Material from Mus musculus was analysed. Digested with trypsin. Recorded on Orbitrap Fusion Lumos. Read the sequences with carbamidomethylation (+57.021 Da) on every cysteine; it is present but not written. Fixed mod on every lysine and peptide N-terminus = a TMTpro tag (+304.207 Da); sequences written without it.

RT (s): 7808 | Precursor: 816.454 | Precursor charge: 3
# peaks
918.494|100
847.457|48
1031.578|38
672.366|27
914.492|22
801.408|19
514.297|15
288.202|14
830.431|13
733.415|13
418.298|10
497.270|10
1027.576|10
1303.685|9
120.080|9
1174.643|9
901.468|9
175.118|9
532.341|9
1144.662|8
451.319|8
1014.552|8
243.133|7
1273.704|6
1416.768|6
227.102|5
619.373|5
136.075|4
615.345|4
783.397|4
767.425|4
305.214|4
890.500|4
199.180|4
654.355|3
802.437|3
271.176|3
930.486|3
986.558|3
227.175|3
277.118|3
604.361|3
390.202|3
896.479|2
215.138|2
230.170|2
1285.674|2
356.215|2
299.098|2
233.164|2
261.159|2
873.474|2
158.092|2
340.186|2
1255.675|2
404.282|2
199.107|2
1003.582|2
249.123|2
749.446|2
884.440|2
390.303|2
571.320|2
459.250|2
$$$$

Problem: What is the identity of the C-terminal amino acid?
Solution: R (arginine).

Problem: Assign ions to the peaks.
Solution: 918.49: b6, 847.46: b5, 1031.58: b7, 672.37: y6, 914.49: y8, 801.41: y7, 514.30: y4, 288.20: y2, 830.43: b5-17, 733.42: b4, 418.30: b1, 497.27: y4-17, 1027.58: y9, 1303.69: y11, 120.08: Imm-F, 1174.64: y10, 901.47: b6-17, 175.12: y1, 532.34: b2, 1144.66: b8, 1014.55: b7-17, 243.13: int. IE, 1273.70: b9, 1416.77: y12, 227.10: int. PE, 619.37: b3, 615.35: y5, 783.40: y7-18, 305.21: cleaved tag, 890.50: a6, 199.18: int. LI-28, 654.36: y6-18, 271.18: y2-17, 227.18: int. LI, 277.12: int. EF, 390.20: int. IEF, 896.48: y8-18, 215.14: int. IE-28, 1285.67: y11-18, 356.22: int. LIE, 233.16: int. FL-28, 261.16: int. FL, 158.09: y1-17, 340.19: int. PEI, 199.11: int. TP, 1003.58: a7, 249.12: int. EF-28, 390.30: a1

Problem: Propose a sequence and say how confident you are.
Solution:
  LNSNNALIEFLLEGTPEIR (confidence 99%)

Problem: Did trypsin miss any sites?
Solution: Count: 0.

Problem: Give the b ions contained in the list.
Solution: b1, b2, b3, b4, b5, b6, b7, b8 and b9.